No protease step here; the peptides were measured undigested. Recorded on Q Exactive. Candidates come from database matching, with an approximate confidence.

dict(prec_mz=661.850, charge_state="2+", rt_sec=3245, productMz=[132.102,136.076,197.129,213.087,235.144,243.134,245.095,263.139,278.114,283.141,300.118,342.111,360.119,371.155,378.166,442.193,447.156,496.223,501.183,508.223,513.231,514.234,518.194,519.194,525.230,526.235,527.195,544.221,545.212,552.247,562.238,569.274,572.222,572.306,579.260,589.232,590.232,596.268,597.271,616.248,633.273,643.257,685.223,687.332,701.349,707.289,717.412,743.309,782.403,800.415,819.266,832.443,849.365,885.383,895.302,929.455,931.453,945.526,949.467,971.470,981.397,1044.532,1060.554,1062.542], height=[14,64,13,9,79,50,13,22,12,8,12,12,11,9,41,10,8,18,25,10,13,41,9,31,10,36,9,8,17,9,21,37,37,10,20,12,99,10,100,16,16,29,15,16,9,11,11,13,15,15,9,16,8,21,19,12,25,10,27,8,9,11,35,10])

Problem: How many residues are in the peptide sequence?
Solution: A total of 11 residues.

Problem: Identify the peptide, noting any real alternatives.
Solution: {"VYDIDNKTIEL": "very high"}

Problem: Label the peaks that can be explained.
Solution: 132.10 [y1], 717.41 [y6], 832.44 [y7], 945.53 [y8], 1060.55 [y9], 263.14 [b2], 378.17 [b3], 949.47 [b8], 1062.54 [b9], 243.13 [y2-H2O], 931.45 [b8-H2O], 1044.53 [b9-H2O], 235.14 [a2], 136.08 [immonium Y]

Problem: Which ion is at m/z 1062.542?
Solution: m/z 1062.542 is labelled b9, which refers to the first 9 residues (VYDIDNKTI), charge 1+.

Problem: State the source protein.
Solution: Copine-3 (CPNE3, O75131), residues 79 to 89.

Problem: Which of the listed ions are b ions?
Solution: b2, b3, b8 and b9.